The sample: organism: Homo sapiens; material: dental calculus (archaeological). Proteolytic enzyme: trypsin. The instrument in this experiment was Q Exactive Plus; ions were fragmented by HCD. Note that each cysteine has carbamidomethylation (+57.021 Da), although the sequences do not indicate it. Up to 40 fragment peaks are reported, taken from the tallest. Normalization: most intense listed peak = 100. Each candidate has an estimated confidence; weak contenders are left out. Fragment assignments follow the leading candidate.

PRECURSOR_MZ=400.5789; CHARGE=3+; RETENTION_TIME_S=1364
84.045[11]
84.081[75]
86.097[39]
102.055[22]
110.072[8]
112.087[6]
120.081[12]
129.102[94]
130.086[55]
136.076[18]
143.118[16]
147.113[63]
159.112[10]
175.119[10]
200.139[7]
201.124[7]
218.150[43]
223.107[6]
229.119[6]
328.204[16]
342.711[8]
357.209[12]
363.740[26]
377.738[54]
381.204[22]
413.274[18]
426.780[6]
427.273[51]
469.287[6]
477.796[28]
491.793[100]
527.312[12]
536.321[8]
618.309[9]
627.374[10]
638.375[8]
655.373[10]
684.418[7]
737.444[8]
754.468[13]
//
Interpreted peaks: 147.113 is y1 +K, 218.150 is y2 +A, 328.204 is b6^2, 754.468 is b7 +V, 377.738 is b7^2, 427.273 is b8^2 +V, 491.793 is b9^2 +E, 527.312 is b10^2 +A, 129.102 is y1-H2O, 130.086 is y1-NH3, 200.139 is y2-H2O, 201.124 is y2-NH3, 638.375 is b6-NH3, 737.444 is b7-NH3, 229.119 is internal VE, 84.045 is immonium E-H2O, 84.081 is immonium K-NH3, 86.097 is immonium L/I, 102.055 is immonium E, 112.087 is immonium R-NH3
Best candidate: RRGTIAVVEAK - near certain
Formula: C51H94N18O15
Calculated mass: 1198.7146 Da
Cleavages seen: 5 of 10
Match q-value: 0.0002